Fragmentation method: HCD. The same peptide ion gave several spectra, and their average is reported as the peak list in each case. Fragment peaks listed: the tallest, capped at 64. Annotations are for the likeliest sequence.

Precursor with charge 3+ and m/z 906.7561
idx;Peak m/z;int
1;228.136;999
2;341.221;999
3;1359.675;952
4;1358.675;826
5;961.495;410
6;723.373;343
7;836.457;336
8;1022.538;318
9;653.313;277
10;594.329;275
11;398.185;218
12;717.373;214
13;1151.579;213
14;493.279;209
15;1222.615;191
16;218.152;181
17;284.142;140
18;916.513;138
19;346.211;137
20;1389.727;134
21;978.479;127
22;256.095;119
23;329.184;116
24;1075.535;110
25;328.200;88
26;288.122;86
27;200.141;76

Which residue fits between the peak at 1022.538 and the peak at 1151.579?
The difference is 129.041, which corresponds to glutamate (E), residue mass 129.043.

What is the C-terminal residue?
K, that is, lysine.

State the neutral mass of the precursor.
The value is 2717.246 Da, the product of (m/z − 1.00728) and 3.

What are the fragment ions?
218.152 is y2 +AK, 346.211 is y3 +Q, 493.279 is y4 +F, 594.329 is y5 +T, 723.373 is y6 +E, 836.457 is y7 +L, 1022.538 is y8 +W, 1151.579 is y9 +E, 1222.615 is y10 +A, 653.313 is b5, 978.479 is b8 +PDL, 200.141 is y2-H2O, 328.200 is y3-H2O, 329.184 is y3-NH3, 288.122 is int TAD

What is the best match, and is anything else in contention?
ELC[+57.0215]HLPDLTADC[+57.0215]AAEWLETFQAK
ID confidence: 99%

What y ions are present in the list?
y2, y3, y4, y5, y6, y7, y8, y9 and y10.